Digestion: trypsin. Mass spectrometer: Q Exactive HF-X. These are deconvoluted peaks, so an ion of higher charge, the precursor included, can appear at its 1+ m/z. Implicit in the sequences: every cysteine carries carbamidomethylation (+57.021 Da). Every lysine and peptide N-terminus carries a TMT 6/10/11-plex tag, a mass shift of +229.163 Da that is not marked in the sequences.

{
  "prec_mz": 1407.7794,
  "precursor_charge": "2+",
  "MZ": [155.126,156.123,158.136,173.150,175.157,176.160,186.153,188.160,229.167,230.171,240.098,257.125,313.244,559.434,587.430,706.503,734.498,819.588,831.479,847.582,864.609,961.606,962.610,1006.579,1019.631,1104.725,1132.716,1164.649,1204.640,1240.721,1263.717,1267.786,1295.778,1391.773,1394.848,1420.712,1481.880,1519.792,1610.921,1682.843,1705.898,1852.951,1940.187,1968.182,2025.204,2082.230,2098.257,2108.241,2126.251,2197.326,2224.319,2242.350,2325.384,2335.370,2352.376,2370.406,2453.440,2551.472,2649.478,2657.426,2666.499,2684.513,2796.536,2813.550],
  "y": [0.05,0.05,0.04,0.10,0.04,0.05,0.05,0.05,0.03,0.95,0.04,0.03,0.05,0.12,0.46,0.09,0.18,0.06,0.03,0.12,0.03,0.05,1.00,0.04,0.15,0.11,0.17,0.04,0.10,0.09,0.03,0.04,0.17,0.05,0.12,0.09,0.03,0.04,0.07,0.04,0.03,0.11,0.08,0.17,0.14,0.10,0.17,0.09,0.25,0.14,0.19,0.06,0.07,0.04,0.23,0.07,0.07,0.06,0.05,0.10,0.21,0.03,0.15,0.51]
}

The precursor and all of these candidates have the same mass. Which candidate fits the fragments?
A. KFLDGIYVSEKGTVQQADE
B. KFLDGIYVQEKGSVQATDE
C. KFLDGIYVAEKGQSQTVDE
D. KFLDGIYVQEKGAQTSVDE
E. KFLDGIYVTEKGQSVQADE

Answer: A, KFLDGIYVSEKGTVQQADE.

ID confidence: confident
Ion assignments: b4 at 962.610, tag ion at 230.171, b1 at 587.430, b13 at 2126.251, b2 at 734.498, b11 at 1968.182, b6 at 1132.716, b7 at 1295.778, a13 at 2098.257, b5 at 1019.631, b12 at 2025.204, a1 at 559.434, b3 at 847.582, b8 at 1394.848, a6 at 1104.725, y15 at 1852.951, y9 at 1204.640, b13-H2O at 2108.241, y11 at 1420.712, a2 at 706.503, a11 at 1940.187, b10 at 1610.921, a3 at 819.588, b18-H2O at 2649.478, y12 at 1519.792, b15-H2O at 2335.370, y13 at 1682.843, a7 at 1267.786, b9 at 1481.880, internal-QQ at 257.125